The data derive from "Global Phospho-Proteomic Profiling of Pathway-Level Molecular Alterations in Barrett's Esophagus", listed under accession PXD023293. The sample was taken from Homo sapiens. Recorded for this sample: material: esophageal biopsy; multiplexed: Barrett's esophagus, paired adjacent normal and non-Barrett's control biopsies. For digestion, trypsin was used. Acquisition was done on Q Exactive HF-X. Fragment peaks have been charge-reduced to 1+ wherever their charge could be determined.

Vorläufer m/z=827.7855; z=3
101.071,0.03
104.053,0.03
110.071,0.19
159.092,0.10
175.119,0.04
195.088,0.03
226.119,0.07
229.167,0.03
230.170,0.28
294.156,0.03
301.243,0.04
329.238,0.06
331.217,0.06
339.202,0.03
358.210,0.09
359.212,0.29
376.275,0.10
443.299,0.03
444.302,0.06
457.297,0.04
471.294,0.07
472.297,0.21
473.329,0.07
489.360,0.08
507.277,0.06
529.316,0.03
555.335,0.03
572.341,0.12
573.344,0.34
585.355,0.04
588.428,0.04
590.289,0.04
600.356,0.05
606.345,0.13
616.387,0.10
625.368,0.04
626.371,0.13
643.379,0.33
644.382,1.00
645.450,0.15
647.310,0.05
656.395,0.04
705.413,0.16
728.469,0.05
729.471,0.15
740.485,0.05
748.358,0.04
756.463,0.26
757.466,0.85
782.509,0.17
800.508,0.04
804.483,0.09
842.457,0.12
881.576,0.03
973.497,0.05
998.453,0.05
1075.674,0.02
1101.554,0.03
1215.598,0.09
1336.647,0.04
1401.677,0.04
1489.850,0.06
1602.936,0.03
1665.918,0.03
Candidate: (+229.16)-VQQAGEMQNWAQVHGVLK(+229.16) (99%)
Molecular formula: C104[13C]8H179N29[15N]2O30S; Bonds covered: 15 of 17; Protein match: Rhotekin (RTKN, Q9BST9); Position in protein: 318-335; Protein's organism: Homo sapiens; Observed mass: 2480.335 Da
Fragment matches: 376.275 [y1], 489.360 [y2], 588.428 [y3], 645.450 [y4], 782.509 [y5], 881.576 [y6], 329.238 [b1], 457.297 [b2], 585.355 [b3], 656.395 [b4], 842.457 [b6], 973.497 [b7], 1101.554 [b8], 1215.598 [b9], 1401.677 [b10], 625.368 [y9-NH3^2], 301.243 [a1], 294.156 [internal-VHG], 101.071 [imm. Q], 104.053 [imm. M], 110.071 [imm. H], 159.092 [imm. W], 230.170 [tag ion]